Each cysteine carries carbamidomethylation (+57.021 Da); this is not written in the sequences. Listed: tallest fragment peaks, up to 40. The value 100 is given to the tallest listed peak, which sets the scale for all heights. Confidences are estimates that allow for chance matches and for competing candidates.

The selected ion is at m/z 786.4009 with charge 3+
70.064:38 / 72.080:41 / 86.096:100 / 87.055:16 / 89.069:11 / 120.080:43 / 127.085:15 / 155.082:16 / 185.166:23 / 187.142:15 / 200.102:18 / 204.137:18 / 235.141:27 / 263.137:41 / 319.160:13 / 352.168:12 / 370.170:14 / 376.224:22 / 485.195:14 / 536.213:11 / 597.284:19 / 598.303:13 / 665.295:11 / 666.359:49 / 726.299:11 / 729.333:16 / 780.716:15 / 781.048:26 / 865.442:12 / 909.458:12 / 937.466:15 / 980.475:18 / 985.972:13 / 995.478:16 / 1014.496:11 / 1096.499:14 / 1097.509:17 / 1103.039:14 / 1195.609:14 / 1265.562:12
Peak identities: 70.06 imm(P) | 86.10 imm(L/I) | 87.06 imm(N) | 120.08 imm(F) | 127.09 a2 | 155.08 b2 | 200.10 AQ internal | 204.14 y2 | 319.16 y3 | 352.17 b4-H2O | 370.17 b4 | 666.36 y6 | 780.72 precursor-NH3 3+ | 781.05 precursor-NH3 3+ 13C | 865.44 y8 | 937.47 y17 2+ | 980.48 y9 | 985.97 y18-NH3 2+ | 1097.51 b21-NH3 2+
Top candidate: GPNTNGSQFFITLDAQPHLDGK
Est. probability: 90%
Formula: C104H157N29O34 | Monoisotopic mass: 2356.1448 Da | Precursor mass error: +15.3 ppm | Explained intensity: 56% | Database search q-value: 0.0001 | From protein: peptidylprolyl isomerase (ppiB, I3R6V1) | Location: 110-131 | Measured neutral mass: 2356.181 Da | Stretches of unproven order: G1-P2, N3-T4, G6-L13, A15-Q16, P17-L19, G21-K22

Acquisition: The origin of the sample is Haloferax mediterranei ATCC 33500. The sample: strain: R-4 (ATCC 33500); material: membrane fraction (detergent micelles); genotype: wild type; treatment: anaerobic with 50 mM nitrate (denitrifying); time: 6 days anaerobic incubation; medium: 20% salt water with 0.5% yeast extract; extract: Triton X-100 solubilised membrane proteins; method: reversed-phase peptide LC, positive ESI QTOF, Auto MS/MS. Digestion was done with trypsin. MS2 fragmentation method: CID.